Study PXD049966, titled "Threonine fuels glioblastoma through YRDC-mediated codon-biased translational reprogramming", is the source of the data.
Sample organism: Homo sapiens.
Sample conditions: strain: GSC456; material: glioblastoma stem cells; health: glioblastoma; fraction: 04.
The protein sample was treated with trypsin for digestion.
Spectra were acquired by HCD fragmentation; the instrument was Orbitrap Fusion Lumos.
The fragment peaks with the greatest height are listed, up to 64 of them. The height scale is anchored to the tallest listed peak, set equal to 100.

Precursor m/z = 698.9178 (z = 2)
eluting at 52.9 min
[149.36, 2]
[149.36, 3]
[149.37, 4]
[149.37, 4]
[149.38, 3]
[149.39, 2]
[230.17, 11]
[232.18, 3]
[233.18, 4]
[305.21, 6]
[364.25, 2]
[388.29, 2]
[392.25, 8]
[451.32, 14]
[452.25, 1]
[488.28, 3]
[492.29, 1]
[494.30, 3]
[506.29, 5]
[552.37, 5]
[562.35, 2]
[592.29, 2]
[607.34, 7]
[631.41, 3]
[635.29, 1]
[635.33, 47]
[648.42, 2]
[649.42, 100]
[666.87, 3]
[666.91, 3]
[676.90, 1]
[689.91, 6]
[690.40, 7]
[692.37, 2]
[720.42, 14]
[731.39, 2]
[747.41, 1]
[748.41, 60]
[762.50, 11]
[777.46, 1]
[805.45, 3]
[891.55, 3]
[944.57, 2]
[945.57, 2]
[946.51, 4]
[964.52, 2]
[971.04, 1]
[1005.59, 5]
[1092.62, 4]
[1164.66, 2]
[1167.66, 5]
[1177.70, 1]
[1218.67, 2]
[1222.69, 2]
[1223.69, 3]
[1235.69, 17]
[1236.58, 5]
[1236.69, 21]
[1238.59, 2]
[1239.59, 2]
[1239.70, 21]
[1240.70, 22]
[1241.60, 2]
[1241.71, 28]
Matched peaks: y1 = 451.32 | y2 = 552.37 | y3 = 649.42 | y4 = 762.50 | y5 = 891.55 | y6 = 1005.59 | b1 = 392.25 | b2 = 506.29 | b3 = 635.33 | b4 = 748.41 | b6 = 946.51 | y3-H2O = 631.41 | b2-H2O = 488.28 | b4-NH3 = 731.39 | a1 = 364.25 | a3 = 607.34 | a4 = 720.42 | prec-H2O 2+ = 689.91 | prec-NH3 2+ = 690.40 | cleaved tag = 305.21
Top candidate: (+304.21)-SNEIPTK(+304.21)
How sure: 99%
Chemical formula: C49[13C]14H107N11[15N]4O19
Calculated monoisotopic mass: 1395.8219 Da
Backbone bonds with an ion: 6 of 6
Source protein: Endoplasmic reticulum lectin 1 (ERLEC1, Q96DZ1)
Residues: 173-179
Measured neutral mass: 1395.821 Da